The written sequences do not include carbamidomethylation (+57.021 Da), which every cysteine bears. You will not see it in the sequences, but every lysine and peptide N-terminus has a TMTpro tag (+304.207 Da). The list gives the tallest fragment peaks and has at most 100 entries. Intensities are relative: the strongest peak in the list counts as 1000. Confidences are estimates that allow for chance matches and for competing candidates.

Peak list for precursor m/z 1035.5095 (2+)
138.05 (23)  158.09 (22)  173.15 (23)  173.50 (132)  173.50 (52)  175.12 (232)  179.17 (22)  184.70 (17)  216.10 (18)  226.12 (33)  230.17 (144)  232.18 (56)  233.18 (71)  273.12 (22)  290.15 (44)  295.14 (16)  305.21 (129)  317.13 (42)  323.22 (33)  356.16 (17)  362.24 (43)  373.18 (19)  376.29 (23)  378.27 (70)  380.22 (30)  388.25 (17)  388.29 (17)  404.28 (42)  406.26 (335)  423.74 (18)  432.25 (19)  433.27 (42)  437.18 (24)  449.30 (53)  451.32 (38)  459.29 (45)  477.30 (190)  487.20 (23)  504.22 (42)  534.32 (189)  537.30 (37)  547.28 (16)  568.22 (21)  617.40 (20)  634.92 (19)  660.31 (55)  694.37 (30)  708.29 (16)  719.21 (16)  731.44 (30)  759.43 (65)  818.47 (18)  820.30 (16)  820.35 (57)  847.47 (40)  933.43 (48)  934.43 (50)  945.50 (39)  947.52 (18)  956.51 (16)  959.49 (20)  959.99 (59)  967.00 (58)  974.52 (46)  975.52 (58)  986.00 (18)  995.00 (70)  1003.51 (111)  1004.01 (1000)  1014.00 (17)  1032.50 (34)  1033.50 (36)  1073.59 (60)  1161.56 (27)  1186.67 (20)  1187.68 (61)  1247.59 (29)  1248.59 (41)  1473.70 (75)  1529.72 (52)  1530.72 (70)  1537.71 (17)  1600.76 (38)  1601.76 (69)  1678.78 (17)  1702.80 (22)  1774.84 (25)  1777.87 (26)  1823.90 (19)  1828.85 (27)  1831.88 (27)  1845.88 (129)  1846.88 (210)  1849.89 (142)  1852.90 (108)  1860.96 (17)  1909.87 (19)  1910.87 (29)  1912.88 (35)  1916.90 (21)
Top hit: TAGPQSQVLCGVMM(+15.99)DR (prob. 0.90) or TAGPQSQVLCGVM(+15.99)MDR (prob. 0.05)
These differ only in where the modification sits.
Modified residues: oxidation on M14
Calculated mass: 2069.0029 Da
Mass error: +0.8 ppm
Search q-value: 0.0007
Source protein: Alpha-adducin (Add1, Q63028)
Location: 516-531
Species: Rattus norvegicus
Neutral mass: 2069.004 Da
Stretches of unproven order: P4-Q5, S6-Q7, C10-V12
Explained peaks, taking the likeliest candidate: b1 406.26, y1 175.12, b2 477.30, b3 534.32, cleaved tag 305.21, parent-CH4SO^2+ 1003.51, a1 378.27, y14-CH4SO isotope 1530.72, y15-CH4SO isotope 1601.76, b5 759.43, b8 1073.59, y7-CH4SO 820.35, y6-CH4SO 660.31, a2 449.30, y14-CH4SO 1529.72, y8-CH4SO isotope 934.43, y8-CH4SO 933.43, b7 974.52, b2-H2O 459.29, y2 290.15, y4-CH4SO 504.22, CGV internal 317.13, y11-CH4SO isotope 1248.59, y15-CH4SO 1600.76, y9-CH4SO isotope 1033.50, y9-CH4SO 1032.50, AGP internal 226.12, a5 731.44, y11-CH4SO 1247.59, y3 437.18, y2-NH3 273.12, y1-NH3 158.09, y4 568.22, b9 1186.67, y3-CH4SO 373.18, b7-H2O 956.51

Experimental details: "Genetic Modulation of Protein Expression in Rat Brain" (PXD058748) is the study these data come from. Origin (species): Rattus norvegicus. The proteins underwent trypsin digestion. These are HCD spectra acquired on Orbitrap Fusion.